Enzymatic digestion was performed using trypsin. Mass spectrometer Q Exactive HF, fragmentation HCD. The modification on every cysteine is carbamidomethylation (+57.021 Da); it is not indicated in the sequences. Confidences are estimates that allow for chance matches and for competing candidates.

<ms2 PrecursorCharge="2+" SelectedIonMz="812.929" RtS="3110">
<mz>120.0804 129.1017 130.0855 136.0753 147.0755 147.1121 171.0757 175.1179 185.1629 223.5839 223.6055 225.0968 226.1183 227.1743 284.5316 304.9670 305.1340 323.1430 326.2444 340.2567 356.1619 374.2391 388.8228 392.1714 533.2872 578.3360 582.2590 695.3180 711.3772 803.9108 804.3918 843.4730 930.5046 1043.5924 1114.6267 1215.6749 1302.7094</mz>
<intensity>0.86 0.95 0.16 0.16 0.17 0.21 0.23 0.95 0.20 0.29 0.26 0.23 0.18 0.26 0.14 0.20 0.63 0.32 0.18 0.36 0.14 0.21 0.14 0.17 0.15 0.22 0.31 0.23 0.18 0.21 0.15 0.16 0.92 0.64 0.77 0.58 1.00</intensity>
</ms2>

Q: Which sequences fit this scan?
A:
1. NAHSTAISGLTFLHR, 0.99

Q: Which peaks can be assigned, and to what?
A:
* 1302.7094 = y12
* 175.1179 = y1
* 930.5046 = y8
* 120.0804 = imm F
* 1114.6267 = y10
* 1043.5924 = y9
* 305.1340 = b3-18
* 1215.6749 = y11
* 323.1430 = b3
* 582.2590 = b6
* 225.0968 = int HS
* 803.9108 = prec-18^2+
* 711.3772 = y13-18^2+
* 843.4730 = y7

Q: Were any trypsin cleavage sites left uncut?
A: Zero missed sites.

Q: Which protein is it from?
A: WD repeat domain 36 (Wdr36, Q3TAQ9), residues 277 to 291.